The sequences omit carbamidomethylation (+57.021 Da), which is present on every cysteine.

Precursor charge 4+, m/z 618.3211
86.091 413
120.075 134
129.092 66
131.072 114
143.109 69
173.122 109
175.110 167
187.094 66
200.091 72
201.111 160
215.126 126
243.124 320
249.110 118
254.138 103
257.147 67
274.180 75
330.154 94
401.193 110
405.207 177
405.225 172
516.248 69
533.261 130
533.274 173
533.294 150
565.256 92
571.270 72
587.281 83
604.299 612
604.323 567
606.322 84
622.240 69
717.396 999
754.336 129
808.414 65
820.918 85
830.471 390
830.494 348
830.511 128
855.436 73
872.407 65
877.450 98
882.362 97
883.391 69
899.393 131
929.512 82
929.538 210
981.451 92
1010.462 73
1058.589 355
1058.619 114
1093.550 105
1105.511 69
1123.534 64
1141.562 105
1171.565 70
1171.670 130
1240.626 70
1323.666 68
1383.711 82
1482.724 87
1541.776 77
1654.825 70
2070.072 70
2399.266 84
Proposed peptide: ASLEFLGHDSNKLEVLLAQMVR (confidence 0.90)
Modifications: none; Calculated mass: 2469.3050 Da; Precursor mass error: -20.1 ppm; Bond coverage: 10 of 21; Source protein: Arginine--tRNA ligase (argS, A0AAD1DCS8); Position in protein: 338-359; Observed mass: 2469.255 Da; Residues the ladder does not order: S2-H8, D9-K12, M20-R22
Peaks accounted for:
* 405.23 = y3
* 533.29 = y4
* 604.32 = y5
* 717.40 = y6
* 820.92 = b15^2
* 830.49 = y7
* 855.44 = b8
* 877.45 = b16^2
* 1058.59 = y9
* 1171.67 = y10
* 1541.78 = b14
* 2399.27 = y21

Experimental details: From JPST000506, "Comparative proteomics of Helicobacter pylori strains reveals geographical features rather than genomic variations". Proteolysis was carried out with trypsin.